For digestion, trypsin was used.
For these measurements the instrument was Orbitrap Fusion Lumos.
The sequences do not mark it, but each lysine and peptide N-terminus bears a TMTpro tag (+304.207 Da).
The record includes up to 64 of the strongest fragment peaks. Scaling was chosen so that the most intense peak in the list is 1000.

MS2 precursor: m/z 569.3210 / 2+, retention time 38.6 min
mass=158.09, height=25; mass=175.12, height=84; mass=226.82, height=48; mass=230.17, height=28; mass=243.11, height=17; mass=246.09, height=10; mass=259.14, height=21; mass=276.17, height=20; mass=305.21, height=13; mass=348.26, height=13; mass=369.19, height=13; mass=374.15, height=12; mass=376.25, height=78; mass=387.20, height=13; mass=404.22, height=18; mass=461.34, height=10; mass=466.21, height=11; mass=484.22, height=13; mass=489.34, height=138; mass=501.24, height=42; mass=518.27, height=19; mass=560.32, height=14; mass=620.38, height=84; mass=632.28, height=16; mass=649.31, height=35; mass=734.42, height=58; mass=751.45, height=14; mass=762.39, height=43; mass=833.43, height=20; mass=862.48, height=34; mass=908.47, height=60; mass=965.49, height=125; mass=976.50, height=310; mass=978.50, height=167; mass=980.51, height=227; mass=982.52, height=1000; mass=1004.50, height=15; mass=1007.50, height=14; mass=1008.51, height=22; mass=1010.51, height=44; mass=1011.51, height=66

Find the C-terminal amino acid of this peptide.
It is arginine (R).

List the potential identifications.
AIMNQTR (0.99)

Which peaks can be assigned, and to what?
158.09 y1-NH3, 175.12 y1, 259.14 y2-NH3, 276.17 y2, 305.21 cleaved tag, 348.26 a1, 374.15 internal MNQ, 376.25 b1, 387.20 y3-NH3, 404.22 y3, 461.34 a2, 489.34 b2, 501.24 y4-NH3, 518.27 y4, 560.32 p-H2O^2, 620.38 b3, 632.28 y5-NH3, 649.31 y5, 734.42 b4, 762.39 y6, 862.48 b5

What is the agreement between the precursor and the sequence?
The calculated m/z is 569.3221, so the error is -2.0 ppm.

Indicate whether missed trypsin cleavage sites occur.
No.

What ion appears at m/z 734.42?
m/z 734.42, ion b4, the first 4 residues (AIMN), charge 1+.